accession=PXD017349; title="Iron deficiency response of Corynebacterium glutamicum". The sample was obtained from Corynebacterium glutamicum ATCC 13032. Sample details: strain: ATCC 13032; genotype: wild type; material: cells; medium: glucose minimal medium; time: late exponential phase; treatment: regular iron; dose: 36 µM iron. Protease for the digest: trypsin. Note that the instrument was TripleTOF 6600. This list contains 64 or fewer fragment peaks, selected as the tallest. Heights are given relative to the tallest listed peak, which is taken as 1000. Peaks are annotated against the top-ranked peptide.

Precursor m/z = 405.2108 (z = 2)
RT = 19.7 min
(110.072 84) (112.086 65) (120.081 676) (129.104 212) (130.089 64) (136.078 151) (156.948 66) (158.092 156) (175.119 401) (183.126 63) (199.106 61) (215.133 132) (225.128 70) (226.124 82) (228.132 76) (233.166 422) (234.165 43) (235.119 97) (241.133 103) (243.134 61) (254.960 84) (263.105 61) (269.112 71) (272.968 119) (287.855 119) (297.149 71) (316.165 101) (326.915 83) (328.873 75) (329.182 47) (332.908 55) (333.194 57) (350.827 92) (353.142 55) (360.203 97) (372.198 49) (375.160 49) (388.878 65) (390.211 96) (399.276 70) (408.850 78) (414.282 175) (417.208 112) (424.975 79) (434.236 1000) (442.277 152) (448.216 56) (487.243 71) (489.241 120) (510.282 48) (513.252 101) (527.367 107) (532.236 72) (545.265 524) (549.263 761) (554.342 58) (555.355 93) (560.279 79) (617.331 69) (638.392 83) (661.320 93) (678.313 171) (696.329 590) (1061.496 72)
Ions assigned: 175.119 is y1, 434.236 is y4, 549.263 is y5, 696.329 is y6, 158.092 is y1-NH3, 316.165 is y3-NH3, 417.208 is y4-NH3, 532.236 is y5-NH3, 233.166 is a2, 263.105 is internal FD, 112.086 is imm R-NH3, 120.081 is imm F
Match: IFDTGTR
Reliability: near certain, 99%
Mods: none
Monoisotopic mass: 808.4079 Da
Precursor error: -1.1 ppm
Matched intensity: 47%
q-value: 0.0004
Protein: Cysteine--tRNA ligase (cysS, Q8NMD7)
Stretches of unproven order: T4-T6